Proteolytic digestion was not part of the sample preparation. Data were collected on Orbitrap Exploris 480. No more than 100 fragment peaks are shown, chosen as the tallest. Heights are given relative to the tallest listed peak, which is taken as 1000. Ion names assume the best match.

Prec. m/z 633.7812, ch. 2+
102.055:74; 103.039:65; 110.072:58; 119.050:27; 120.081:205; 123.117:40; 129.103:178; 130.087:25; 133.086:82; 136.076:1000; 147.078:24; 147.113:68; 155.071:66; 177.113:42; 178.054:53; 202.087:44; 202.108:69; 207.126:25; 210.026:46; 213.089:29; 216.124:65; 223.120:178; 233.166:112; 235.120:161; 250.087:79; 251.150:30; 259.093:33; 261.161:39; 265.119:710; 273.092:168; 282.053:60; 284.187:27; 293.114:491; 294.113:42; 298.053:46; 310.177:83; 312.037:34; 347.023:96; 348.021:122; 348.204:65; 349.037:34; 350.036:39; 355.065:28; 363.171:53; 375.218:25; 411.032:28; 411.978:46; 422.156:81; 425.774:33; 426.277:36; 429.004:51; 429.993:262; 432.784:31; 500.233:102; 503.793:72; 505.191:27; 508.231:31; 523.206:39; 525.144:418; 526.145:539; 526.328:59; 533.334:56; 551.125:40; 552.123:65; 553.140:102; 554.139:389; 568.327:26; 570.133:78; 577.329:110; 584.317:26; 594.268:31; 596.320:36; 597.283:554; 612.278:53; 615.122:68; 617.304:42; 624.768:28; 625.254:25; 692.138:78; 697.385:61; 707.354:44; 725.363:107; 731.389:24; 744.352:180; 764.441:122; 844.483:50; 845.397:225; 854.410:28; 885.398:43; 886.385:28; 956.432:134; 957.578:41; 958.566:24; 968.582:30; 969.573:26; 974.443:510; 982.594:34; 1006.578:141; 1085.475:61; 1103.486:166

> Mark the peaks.
250.09: y2, 363.17: y3, 500.23: y4, 597.28: y5, 744.35: y6, 845.40: y7, 974.44: y8, 1103.49: y9, 293.11: b2, 422.16: b3, 523.21: b4, 956.43: y8-H2O, 1085.48: y9-H2O, 505.19: b4-H2O, 265.12: a2, 624.77: parent-H2O^2+, 207.13: internal PH-CO, 235.12: internal PH, 251.15: internal HI, 259.09: internal EE, 348.20: internal PHI, 508.23: internal PHIC[+57.0215], 102.06: imm(E), 110.07: imm(H), 120.08: imm(F), 136.08: imm(Y)

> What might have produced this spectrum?
#1 YEETFPHIC[+57.0215]A, 99%

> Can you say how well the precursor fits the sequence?
Expected m/z 633.7766; deviation +7.2 ppm.

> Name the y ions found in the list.
y2, y3, y4, y5, y6, y7, y8 and y9.

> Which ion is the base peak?
The m/z 136.076 peak is imm(Y), meaning the immonium ion of tyrosine.

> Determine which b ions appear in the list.
b2, b3 and b4.